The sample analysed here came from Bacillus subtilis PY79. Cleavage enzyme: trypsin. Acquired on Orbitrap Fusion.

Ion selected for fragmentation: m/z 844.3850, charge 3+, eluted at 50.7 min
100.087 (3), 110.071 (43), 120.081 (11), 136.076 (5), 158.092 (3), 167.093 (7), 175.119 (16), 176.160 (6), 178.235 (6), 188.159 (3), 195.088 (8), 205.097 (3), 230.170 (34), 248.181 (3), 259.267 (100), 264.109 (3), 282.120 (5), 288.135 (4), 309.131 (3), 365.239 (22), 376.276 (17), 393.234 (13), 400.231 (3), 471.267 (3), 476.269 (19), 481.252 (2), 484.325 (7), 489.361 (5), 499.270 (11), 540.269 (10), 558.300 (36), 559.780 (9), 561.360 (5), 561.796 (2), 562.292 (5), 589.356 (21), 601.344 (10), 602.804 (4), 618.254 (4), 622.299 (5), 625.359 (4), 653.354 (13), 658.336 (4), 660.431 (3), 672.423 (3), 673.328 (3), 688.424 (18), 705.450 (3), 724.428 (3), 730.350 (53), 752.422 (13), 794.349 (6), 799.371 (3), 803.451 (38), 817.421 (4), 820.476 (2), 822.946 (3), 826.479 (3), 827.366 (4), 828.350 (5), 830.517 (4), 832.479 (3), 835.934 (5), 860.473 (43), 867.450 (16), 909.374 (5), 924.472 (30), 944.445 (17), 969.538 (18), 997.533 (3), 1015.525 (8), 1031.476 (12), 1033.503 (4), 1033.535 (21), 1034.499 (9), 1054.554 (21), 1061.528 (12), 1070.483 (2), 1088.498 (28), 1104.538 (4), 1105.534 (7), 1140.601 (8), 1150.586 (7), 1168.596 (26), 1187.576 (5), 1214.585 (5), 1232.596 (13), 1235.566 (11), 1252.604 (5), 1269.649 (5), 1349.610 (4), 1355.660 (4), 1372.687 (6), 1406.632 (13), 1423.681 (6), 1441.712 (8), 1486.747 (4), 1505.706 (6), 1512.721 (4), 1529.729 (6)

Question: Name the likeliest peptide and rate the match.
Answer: (tmt)-YM(ox)LVDGHGNFGSVDGDSAAAM(ox)R (99%)

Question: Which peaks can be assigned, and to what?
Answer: 110.071 = imm(H), 120.081 = imm(F), 136.076 = imm(Y), 158.092 = y1-NH3, 175.119 = y1, 230.170 = whole tag, 309.131 = HGN internal, 365.239 = a1, 393.234 = b1, 400.231 = y4-CH4SO, 471.267 = y5-CH4SO, 476.269 = b2-CH4SO, 540.269 = b2, 558.300 = y6-CH4SO, 559.780 = b8++, 589.356 = b3-CH4SO, 622.299 = y6, 625.359 = a3, 653.354 = b3, 673.328 = y7-CH4SO, 688.424 = b4-CH4SO, 724.428 = a4, 730.350 = y8-CH4SO, 752.422 = b4, 794.349 = y8, 803.451 = b5-CH4SO, 860.473 = b6-CH4SO, 867.450 = b5, 909.374 = y9, 924.472 = b6, 944.445 = y10-CH4SO, 997.533 = b7-CH4SO, 1031.476 = y11-CH4SO, 1033.535 = a7, 1054.554 = b8-CH4SO, 1061.528 = b7, 1088.498 = y12-CH4SO, 1168.596 = b9-CH4SO, 1214.585 = b9-H2O, 1232.596 = b9, 1235.566 = y13-CH4SO, 1349.610 = y14-CH4SO, 1372.687 = b11-CH4SO, 1406.632 = y15-CH4SO, 1505.706 = b12-H2O

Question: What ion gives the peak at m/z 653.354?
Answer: At m/z 653.354 the ion is b3, which denotes the first 3 residues (YML), charge 1+.

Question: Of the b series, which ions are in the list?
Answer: b1, b2, b3, b4, b5, b6, b7, b8 and b9.

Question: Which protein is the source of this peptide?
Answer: DNA gyrase subunit A (gyrA, P05653), residues 101 to 122.

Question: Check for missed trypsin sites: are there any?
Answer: Count: 0.